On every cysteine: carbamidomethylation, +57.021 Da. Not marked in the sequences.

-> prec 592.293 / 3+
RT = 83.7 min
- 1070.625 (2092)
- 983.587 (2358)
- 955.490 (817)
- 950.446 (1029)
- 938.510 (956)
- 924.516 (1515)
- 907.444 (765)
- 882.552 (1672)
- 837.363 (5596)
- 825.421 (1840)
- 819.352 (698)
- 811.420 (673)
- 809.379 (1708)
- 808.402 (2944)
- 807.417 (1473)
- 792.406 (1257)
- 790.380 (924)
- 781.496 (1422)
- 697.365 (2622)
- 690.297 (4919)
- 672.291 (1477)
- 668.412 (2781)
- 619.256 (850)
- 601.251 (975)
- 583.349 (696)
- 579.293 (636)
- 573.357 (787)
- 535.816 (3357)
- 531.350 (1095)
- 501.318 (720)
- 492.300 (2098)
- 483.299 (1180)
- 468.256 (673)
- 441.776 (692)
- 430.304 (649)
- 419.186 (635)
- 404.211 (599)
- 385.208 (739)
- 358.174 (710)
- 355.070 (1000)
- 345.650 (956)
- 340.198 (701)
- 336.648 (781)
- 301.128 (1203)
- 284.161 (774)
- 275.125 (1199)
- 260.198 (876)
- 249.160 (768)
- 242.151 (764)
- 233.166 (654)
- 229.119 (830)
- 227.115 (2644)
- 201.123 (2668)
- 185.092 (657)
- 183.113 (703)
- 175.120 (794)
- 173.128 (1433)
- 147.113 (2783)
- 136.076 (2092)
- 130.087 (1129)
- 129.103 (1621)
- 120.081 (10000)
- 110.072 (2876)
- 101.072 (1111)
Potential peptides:
1. HHDAGTAFIQTQQLHA: 0.99
Mods: none | Matched intensity: 51% | Cleavages seen: 9 of 15 | Precursor neutral mass: 1773.857 Da | Order not shown by the fragments: D3-T6, T11-Q12, H15-A16
Identified fragments: 101.072 imm. Q; 110.072 imm. H; 120.081 imm. F; 227.115 y2; 242.151 int. IQ; 275.125 b2; 301.128 b6-H2O++; 336.648 b7-H2O++; 340.198 y3; 345.650 b7++; 358.174 int. QTQ; 404.211 y7-H2O++; 419.186 b8++; 468.256 y4; 579.293 y5-NH3; 601.251 b6-H2O; 619.256 b6; 672.291 b7-H2O; 690.297 b7; 697.365 y6; 807.417 y7-H2O; 808.402 y7-NH3; 819.352 b8-H2O; 825.421 y7; 837.363 b8; 938.510 y8; 950.446 b9

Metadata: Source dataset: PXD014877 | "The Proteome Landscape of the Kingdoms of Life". The sample: organism: Gallus gallus; fraction: high-pH fraction 7. The digesting enzyme was trypsin. Spectra were acquired by HCD fragmentation; the instrument was Q Exactive.